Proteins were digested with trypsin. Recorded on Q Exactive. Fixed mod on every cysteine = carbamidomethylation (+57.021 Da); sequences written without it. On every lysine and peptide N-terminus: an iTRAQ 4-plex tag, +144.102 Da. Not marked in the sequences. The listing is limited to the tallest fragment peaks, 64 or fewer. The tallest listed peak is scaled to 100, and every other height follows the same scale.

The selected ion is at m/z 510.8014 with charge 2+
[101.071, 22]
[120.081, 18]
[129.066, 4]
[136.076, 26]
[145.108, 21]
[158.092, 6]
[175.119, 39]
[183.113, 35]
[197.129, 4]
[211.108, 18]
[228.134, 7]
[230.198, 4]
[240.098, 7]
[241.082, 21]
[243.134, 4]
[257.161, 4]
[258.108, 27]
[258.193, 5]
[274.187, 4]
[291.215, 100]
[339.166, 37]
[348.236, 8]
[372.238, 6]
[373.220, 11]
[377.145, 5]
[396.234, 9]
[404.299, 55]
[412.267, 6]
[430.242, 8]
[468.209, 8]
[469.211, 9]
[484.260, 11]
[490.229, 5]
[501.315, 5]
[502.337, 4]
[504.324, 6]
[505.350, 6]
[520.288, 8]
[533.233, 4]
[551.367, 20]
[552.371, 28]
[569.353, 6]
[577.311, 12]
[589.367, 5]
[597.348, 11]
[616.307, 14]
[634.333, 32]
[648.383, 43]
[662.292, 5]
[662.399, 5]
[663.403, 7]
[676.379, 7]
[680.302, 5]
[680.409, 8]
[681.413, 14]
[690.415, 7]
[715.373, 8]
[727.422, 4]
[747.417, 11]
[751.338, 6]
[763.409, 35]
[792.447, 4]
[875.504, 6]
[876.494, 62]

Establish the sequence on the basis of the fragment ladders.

For the precursor at m/z 510.8014 in charge state 2+, the neutral mass is 1019.588 Da.

Reading the y ions from the C-terminus, with water plus a proton (19.018) as the start:
y1 175.119: +156.101 = R
y2 274.187: +99.068 = V
y4 501.315: +227.128 = tentatively A + R, or L/I + N, or Q + V, order unknown
y5 648.383: +147.068 = F
y6 763.409: +115.026 = D
Last y ion to MH+: 257.19 = L/I with the terminal +144.10

With a proton (1.007) as the starting point, the b ladder from the N-terminus reads:
b1 258.193: +257.186 = L/I with the terminal +144.10
b2 373.220: +115.027 = D
b3 520.288: +147.068 = F
b4 634.333: +114.045 = N
b5 747.417: +113.084 = L/I
End of the b ladder to MH+ - H2O: 255.17 = tentatively R + V, order unknown

Matched to LDFNLVR, 1019.589 Da calc. The mass differences alone cannot distinguish L from I.

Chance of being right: 0.99
Matched peaks: 175.119: y1 +R; 274.187: y2 +V; 501.315: y4 +NL; 648.383: y5 +F; 763.409: y6 +D; 258.193: b1 +L; 373.220: b2 +D; 520.288: b3 +F; 634.333: b4 +N; 747.417: b5 +L; 158.092: y1-17; 257.161: y2-17; 230.198: a1; 377.145: DFN internal; 490.229: DFNL internal; 120.081: F immonium; 145.108: tag ion